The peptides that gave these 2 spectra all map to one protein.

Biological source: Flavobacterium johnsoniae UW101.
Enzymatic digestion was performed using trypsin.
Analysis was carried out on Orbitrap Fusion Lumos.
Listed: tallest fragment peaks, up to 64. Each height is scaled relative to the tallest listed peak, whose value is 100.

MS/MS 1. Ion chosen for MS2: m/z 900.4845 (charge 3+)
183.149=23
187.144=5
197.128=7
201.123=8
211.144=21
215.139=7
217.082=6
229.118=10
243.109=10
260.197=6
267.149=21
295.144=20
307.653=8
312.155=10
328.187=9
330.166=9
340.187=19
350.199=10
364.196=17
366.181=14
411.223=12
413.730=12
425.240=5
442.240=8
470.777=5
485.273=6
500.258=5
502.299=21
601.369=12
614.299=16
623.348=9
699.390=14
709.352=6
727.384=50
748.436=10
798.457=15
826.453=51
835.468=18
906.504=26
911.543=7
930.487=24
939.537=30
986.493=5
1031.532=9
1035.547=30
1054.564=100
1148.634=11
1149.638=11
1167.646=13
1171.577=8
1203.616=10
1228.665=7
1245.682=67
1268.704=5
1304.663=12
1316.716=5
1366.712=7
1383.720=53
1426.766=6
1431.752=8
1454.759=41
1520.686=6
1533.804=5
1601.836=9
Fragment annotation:
y2 260.20
y4 502.30
y5 601.37
y6 748.44
y7 835.47
y8 906.50
y9 1035.55
y10 1148.63
y11 1245.68
y11²⁺ 623.35
y12 1316.72
y13 1431.75
b4 500.26
b5 614.30
b5²⁺ 307.65
b6 727.38
b6²⁺ 364.20
b7 826.45
b7²⁺ 413.73
b8 939.54
b9 1054.56
b10 1167.65
b11 1268.70
b12 1383.72
b13 1454.76
y4-NH3 485.27
y11-NH3 1228.67
b10-H2O 1149.64
b14-H2O 1533.80
a6 699.39
a7 798.46
a8 911.54
a13 1426.77
internal PL-CO 183.15
internal LT-CO 187.14
internal LT-H2O 197.13
internal LD-CO 201.12
internal PL 211.14
internal LT 215.14
internal TD 217.08
internal LD 229.12
internal NQ 243.11
internal DLT-H2O 312.16
internal VLD 328.19
internal DLT 330.17
internal PLE 340.19
internal APLE 411.22
Candidate sequences:
#1 RTNQNIVLDLTDAPLEASFVNQIK [99%]
Another precursor seems to contribute: FFALEGTFTSPTVTTATPFMIHTGK (3+, m/z 901.45): b2 295.14, b3 366.18, y4 442.24, y8 930.49, y9 1031.53, y11 1203.62, y12 1304.66, y15 1601.84

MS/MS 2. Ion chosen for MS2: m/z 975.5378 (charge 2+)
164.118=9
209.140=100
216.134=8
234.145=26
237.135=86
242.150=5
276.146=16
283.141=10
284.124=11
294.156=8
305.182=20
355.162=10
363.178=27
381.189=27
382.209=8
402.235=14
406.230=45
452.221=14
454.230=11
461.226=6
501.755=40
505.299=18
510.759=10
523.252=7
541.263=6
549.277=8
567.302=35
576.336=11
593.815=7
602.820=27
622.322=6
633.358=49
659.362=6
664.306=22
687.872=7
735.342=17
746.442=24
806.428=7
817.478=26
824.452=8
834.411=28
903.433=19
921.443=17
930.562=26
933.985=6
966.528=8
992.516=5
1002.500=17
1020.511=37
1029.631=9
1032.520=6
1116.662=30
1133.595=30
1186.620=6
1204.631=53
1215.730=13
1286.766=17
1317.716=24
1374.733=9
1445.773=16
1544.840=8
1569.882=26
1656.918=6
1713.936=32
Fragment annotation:
y2 234.15
y3 305.18
y4 406.23
y5 505.30
y6 576.34
y7 633.36
y8 746.44
y9 817.48
y10 930.56
y11 1029.63
y12 1116.66
y13 1215.73
y14 1286.77
y17 1569.88
y18 1656.92
y19 1713.94
b2 237.14
b3 294.16
b4 381.19
b6 549.28
b7 664.31
b8 735.34
b9 834.41
b10 921.44
b10²⁺ 461.23
b11 1020.51
b11²⁺ 510.76
b12 1133.60
b12²⁺ 567.30
b13 1204.63
b13²⁺ 602.82
b14 1317.72
b14²⁺ 659.36
b15 1374.73
b15²⁺ 687.87
b16 1445.77
b17 1544.84
y2-H2O 216.13
b3-H2O 276.15
b4-H2O 363.18
b10-H2O 903.43
b10-H2O²⁺ 452.22
b11-H2O 1002.50
b11-H2O²⁺ 501.76
b13-H2O 1186.62
b13-H2O²⁺ 593.82
a2 209.14
a11 992.52
precursor-H2O²⁺ 966.53
internal AIG 242.15
internal PAD 284.12
internal PADA 355.16
internal PADAV 454.23
internal PADAVS 541.26
Candidate sequences:
#1 HVGSPADAVSVLAIGAVTASK [99%]

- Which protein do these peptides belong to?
  Peptidase S8 and S53, subtilisin, kexin, sedolisin (Fjoh_2389, A5FHB0).

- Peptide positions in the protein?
  RTNQNIVLDLTDAPLEASFVNQIK (51-74), HVGSPADAVSVLAIGAVTASK (333-353).

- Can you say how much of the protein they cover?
  The peptides cover 45 of the 533 residues, i.e. 8%.